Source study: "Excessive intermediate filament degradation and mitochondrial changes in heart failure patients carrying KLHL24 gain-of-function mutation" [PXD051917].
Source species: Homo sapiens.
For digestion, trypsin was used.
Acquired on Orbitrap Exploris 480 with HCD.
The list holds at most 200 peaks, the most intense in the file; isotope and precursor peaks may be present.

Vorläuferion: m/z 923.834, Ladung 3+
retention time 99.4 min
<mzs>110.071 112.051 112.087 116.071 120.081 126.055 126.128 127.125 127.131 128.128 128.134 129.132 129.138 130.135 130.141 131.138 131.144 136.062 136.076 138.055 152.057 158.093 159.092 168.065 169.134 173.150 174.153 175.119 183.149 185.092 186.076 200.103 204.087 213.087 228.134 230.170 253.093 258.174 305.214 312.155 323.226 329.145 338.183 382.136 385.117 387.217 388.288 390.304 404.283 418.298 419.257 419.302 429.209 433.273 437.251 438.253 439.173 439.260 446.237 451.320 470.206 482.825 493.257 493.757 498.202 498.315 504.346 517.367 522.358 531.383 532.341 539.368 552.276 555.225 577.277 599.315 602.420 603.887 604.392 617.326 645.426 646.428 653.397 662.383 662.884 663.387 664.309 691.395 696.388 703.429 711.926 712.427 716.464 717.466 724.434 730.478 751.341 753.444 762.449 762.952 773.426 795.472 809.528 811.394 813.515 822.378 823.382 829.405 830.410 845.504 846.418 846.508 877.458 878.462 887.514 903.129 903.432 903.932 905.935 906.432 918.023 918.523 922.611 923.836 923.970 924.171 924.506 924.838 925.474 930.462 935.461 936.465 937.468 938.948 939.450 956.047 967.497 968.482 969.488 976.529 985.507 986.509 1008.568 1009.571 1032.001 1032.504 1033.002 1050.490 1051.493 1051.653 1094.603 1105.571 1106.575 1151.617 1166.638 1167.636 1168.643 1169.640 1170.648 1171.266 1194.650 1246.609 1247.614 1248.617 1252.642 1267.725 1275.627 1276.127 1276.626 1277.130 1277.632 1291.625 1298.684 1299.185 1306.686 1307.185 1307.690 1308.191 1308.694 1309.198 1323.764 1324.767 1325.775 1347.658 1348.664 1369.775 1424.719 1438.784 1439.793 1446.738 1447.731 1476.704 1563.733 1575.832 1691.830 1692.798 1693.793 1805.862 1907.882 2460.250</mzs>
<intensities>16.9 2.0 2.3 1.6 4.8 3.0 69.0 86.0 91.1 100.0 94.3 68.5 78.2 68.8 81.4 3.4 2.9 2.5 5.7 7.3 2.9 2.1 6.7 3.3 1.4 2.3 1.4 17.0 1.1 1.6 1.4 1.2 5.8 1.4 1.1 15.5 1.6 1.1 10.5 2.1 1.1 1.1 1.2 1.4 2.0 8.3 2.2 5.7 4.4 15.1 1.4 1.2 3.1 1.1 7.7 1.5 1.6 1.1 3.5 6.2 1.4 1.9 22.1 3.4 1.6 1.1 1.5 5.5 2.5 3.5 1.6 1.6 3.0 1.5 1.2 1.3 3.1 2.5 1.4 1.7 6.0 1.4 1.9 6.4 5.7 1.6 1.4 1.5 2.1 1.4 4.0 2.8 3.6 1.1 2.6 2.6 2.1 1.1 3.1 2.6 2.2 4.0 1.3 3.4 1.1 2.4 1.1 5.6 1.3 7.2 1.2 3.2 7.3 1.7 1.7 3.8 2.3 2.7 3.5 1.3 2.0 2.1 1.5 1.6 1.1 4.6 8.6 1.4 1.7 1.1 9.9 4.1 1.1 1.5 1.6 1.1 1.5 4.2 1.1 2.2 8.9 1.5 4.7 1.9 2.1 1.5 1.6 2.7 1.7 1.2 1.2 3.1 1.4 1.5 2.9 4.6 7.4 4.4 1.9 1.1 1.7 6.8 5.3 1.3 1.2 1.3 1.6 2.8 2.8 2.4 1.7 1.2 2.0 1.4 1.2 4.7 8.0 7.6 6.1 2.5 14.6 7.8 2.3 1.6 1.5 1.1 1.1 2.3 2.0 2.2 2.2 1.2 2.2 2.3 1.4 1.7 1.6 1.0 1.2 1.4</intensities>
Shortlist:
#1 [TMTpro]-GGLK[TMTpro]IESETPVDLASSMPSSR - 99%
Elemental formula: C106[13C]14H203N27[15N]4O40S
Cleavages seen: 16 of 20
Protein: AF4/FMR2 family member 4 (AFF4, Q9UHB7)
Residues: 580-600
Protein's organism: Homo sapiens
Precursor neutral mass: 2768.480 Da
Residues the ladder does not order: G1-G2, P10-V11, P18-S20
Explained peaks:
- y1, 175.119
- y4, 446.237
- y5, 577.277
- y6, 664.309
- y7, 751.341
- y8, 822.378
- y9, 935.461
- y10, 1050.490
- y12, 1246.609
- y13, 1347.658
- y14, 1476.704
- y15, 1563.733
- y17, 1805.862
- y17^2+, 903.432
- b2, 419.257
- b3, 532.341
- b4^2+, 482.825
- b5^2+, 539.368
- b6^2+, 603.887
- b8^2+, 711.926
- b9^2+, 762.449
- b12^2+, 918.023
- y1-NH3, 158.093
- y4-NH3, 429.209
- b9-H2O^2+, 753.444
- a3, 504.346
- p^3+, 923.836
- immonium R-NH3, 112.087
- tag ion, 305.214
- reporter, 126.128
- reporter, 127.125
- reporter, 127.131
- reporter, 128.128
- reporter, 128.134
- reporter, 129.132
- reporter, 129.138
- reporter, 130.135
- reporter, 130.141
- reporter, 131.138
- reporter, 131.144
- b6^2+ isotope, 604.392
- b8^2+ isotope, 712.427
- b9^2+ isotope, 762.952
- y8 isotope, 823.382
- y17^2+ isotope, 903.932
- b12^2+ isotope, 918.523
- p^3+ isotope, 924.171
- p^3+ 2nd isotope, 924.506
- p^3+ 3rd isotope, 924.838
- y9 isotope, 936.465
- y9 2nd isotope, 937.468
- y10 isotope, 1051.493
- y12 isotope, 1247.614
- y12 2nd isotope, 1248.617
- y13 isotope, 1348.664